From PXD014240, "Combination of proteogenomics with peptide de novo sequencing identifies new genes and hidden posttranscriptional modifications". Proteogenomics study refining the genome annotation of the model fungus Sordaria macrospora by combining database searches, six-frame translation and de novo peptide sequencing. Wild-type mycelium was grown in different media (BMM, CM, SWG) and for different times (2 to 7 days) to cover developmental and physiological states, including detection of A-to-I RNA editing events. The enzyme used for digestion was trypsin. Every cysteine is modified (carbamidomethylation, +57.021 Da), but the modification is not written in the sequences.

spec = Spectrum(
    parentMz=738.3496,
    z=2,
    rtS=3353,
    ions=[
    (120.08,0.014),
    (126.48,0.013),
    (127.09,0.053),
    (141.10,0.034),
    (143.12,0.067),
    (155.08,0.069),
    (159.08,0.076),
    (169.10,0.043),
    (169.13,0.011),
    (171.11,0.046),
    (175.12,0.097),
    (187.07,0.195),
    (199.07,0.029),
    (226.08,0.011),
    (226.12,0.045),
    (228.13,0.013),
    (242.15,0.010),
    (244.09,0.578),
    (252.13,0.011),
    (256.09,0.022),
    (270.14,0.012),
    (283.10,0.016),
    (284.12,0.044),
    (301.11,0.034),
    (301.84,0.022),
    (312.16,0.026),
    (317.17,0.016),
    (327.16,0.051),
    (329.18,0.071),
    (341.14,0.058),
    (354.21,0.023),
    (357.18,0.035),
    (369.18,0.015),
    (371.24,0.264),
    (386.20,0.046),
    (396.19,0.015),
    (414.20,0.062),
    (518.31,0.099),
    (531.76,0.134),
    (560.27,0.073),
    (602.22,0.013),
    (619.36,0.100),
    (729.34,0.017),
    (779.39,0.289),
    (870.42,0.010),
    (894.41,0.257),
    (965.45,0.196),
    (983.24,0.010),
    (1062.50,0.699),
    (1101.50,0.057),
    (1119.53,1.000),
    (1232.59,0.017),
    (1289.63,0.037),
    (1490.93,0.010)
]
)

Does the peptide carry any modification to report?
No.

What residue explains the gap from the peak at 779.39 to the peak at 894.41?
Observed difference: 115.02. Matching residue: aspartate (D). Residue mass: 115.03.

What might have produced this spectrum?
DAGLGPADCTFPVR
Reliability: near certain

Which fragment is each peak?
imm(F) (120.08), internal GP-CO (127.09), internal PA-CO (141.10), internal GL-CO (143.12), internal GP (155.08), a(2) (159.08), internal PA (169.10), internal GL (171.11), y(1) (175.12), b(2) (187.07), b(3)-H2O (226.08), internal GPA (226.12), internal GLG (228.13), internal AGL (242.15), b(3) (244.09), internal PAD (284.12), a(4) (329.18), internal GPAD (341.14), y(3)-NH3 (354.21), b(4) (357.18), y(3) (371.24), b(5)-H2O (396.19), b(5) (414.20), y(4) (518.31), y(9)++ (531.76), y(10)++ (560.27), y(5) (619.36), precursor-H2O++ (729.34), y(6) (779.39), y(7) (894.41), y(8) (965.45), y(9) (1062.50), y(10)-H2O (1101.50), y(10) (1119.53), y(12) (1289.63)

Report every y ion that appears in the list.
y1, y3, y4, y5, y6, y7, y8, y9, y10 and y12.

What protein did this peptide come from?
Zn(2)-C6 fungal-type domain-containing protein (SMACR_05455, A0A8S8ZN00), residues 169 to 182.

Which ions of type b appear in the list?
b2, b3, b4 and b5.

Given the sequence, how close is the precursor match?
Error -1.9 ppm vs. calculated m/z 738.3510.